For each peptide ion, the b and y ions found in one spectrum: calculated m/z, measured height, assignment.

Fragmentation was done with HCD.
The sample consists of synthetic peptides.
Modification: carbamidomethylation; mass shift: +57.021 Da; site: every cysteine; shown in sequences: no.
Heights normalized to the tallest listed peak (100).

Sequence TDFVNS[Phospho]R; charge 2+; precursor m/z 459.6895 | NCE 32
175.119[37.0%](y1) 217.082[100.0%](b2) 364.150[21.0%](b3)
456.160[15.0%](y3) 555.229[31.0%](y4) 702.297[43.0%](y5)
817.324[11.0%](y6)

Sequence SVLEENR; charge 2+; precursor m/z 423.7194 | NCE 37
175.119[28.0%](y1) 187.108[30.0%](b2) 289.162[44.0%](y2)
418.204[33.0%](y3) 547.247[56.0%](y4) 660.331[100.0%](y5)

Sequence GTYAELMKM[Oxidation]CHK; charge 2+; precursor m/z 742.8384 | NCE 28
147.113[33.3%](y1) 284.172[50.0%](y2) 322.140[50.0%](b3)
393.177[50.0%](b4) 444.202[33.3%](y3) 522.219[50.0%](b5)
546.754[33.3%](y8^2) 582.272[50.0%](y9^2) 591.238[50.0%](y4)
635.304[33.3%](b6) 663.804[66.7%](y10^2) 669.786[50.0%](b11^2)
719.333[66.7%](y5) 850.373[100.0%](y6) 963.457[83.3%](y7)
1092.500[66.7%](y8) 1163.537[33.3%](y9) 1201.505[16.7%](b10)

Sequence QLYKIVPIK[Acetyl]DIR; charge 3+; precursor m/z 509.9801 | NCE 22
175.119[1.0%](y1) 242.150[5.0%](b2) 287.171[8.0%](y4^2)
288.203[34.0%](y2) 373.234[8.0%](b6^2) 392.240[100.0%](y6^2)
403.230[14.0%](y3) 421.760[5.0%](b7^2) 441.774[5.0%](y7^2)
478.302[1.0%](b8^2) 533.308[2.0%](b4) 562.364[4.0%](y9^2)
563.355[2.0%](b9^2) 573.336[36.0%](y4) 620.869[5.0%](b10^2)
643.895[29.0%](y10^2) 646.392[5.0%](b5) 677.411[1.0%](b11^2)
686.420[9.0%](y5) 700.437[9.0%](y11^2) 745.461[16.0%](b6)
783.472[72.0%](y6) 882.541[1.0%](y7) 955.598[5.0%](b8)
995.625[3.0%](y8)

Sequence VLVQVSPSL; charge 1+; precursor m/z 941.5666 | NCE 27
213.160[36.0%](b2) 219.134[4.0%](y2) 312.228[29.0%](b3)
316.187[61.0%](y3) 403.219[50.0%](y4) 440.287[100.0%](b4)
502.287[6.0%](y5) 539.355[59.0%](b5) 626.387[45.0%](b6)
630.346[12.0%](y6) 723.440[4.0%](b7) 729.414[6.0%](y7)
810.472[2.0%](b8)